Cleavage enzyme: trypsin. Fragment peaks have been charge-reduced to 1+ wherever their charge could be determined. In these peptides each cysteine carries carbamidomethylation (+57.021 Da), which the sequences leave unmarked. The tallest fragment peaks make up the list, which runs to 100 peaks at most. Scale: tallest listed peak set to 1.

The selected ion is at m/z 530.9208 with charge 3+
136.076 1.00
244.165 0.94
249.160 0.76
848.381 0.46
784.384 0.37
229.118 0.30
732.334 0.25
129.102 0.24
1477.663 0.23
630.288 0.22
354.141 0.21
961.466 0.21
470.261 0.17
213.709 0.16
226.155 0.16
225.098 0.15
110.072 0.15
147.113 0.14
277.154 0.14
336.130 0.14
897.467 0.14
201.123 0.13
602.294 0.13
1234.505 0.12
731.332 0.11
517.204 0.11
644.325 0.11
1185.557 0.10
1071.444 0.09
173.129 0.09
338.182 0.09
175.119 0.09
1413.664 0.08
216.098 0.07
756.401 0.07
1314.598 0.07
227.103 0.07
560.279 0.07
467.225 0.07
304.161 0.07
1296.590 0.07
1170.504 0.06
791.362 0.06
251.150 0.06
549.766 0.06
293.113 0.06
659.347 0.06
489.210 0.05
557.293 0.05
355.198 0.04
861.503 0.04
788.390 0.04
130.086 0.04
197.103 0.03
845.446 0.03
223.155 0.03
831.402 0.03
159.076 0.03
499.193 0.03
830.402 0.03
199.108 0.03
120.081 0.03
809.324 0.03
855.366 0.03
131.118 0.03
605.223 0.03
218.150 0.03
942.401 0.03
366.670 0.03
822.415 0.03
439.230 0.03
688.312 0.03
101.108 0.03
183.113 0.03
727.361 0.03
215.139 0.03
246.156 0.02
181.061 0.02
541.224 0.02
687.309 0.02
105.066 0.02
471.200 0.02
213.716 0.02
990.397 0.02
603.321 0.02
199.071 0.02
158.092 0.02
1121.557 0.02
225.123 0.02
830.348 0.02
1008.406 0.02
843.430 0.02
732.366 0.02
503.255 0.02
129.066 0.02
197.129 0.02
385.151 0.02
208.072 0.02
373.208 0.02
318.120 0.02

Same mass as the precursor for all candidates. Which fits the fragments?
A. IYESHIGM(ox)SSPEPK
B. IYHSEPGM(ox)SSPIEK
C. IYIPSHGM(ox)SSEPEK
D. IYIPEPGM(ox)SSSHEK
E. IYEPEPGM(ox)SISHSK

A fits best.

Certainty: 0.99
Matched peaks: 147.113 (y1+) | 244.165 (y2+) | 373.208 (y3+) | 470.261 (y4+) | 557.293 (y5+) | 644.325 (y6+) | 791.362 (y7+) | 848.381 (y8+) | 961.466 (y9+) | 549.766 (y10++) | 1185.557 (y11+) | 1314.598 (y12+) | 1477.663 (y13+) | 277.154 (b2+) | 630.288 (b5+) | 129.102 (y1-H2O+) | 130.086 (y1-NH3+) | 226.155 (y2-H2O+) | 355.198 (y3-H2O+) | 727.361 (y7-CH4SO+) | 784.384 (y8-CH4SO+) | 897.467 (y9-CH4SO+) | 1121.557 (y11-CH4SO+) | 1296.590 (y12-H2O+) | 1413.664 (y13-CH4SO+) | 249.160 (a2+) | 602.294 (a5+) | 197.103 (int(SH-CO)) | 199.108 (int(PE-CO)) | 223.155 (int(HI-CO)) | 225.098 (int(SH)) | 227.103 (int(PE)) | 251.150 (int(HI)) | 293.113 (int(YE)) | 336.130 (int(ESH-H2O)) | 338.182 (int(SHI)) | 354.141 (int(ESH)) | 467.225 (int(ESHI)) | 517.204 (int(YESH)) | 101.108 (immonium K) | 110.072 (immonium H) | 136.076 (immonium Y)